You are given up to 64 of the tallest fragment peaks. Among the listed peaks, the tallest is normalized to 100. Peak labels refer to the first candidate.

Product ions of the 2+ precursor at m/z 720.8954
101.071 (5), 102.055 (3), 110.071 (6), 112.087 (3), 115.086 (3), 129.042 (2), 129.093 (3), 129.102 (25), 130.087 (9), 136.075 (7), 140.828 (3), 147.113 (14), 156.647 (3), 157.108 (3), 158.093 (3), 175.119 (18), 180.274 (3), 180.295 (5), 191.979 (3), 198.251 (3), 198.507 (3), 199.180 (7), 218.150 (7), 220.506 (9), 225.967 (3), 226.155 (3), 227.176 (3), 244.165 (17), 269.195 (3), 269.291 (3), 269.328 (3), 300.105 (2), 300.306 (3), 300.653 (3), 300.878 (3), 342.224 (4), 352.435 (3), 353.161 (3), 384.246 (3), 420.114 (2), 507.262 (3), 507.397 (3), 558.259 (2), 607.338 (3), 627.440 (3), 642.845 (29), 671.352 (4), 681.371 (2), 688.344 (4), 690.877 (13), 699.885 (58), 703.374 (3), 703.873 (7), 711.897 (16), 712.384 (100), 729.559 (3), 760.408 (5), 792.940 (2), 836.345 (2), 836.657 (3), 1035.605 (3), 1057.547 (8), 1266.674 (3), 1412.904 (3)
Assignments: 175.119 is y1 | 760.408 is y7 | 1057.547 is y10 | 642.845 is y12^2+ | 384.246 is b3 | 681.371 is b6 | 1266.674 is b12 | 157.108 is y1-H2O | 158.093 is y1-NH3 | 711.897 is precursor-H2O^2+ | 712.384 is precursor-NH3^2+ | 101.071 is Imm-Q | 102.055 is Imm-E | 112.087 is Imm-R-NH3
Ranked matches:
- RARPAEVGGMQLR 0.90
Chemical formula: C59H105N23O17S | Error: -1.2 ppm | Matched intensity: 41% | Bonds covered: 4 of 12 | Precursor neutral mass: 1439.776 Da | Residues whose order the peaks leave open: A2-R3, P4-E6, V7-L12

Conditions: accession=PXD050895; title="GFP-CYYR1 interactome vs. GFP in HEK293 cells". The biological source of the sample is Homo sapiens. The study asks which proteins interact with the previously uncharacterised protein CYYR1. HEK293 cells were transfected with GFP-CYYR1 or GFP alone, and lysates were purified on GFP-Trap resin and compared by label-free quantitative proteomics, with five biological replicates per condition. The sample: strain: HEK293; material: cell lysate; extract: GFP-Trap affinity pull-down. Peptides were generated by digestion with trypsin. These are HCD spectra acquired on Q Exactive HF-X.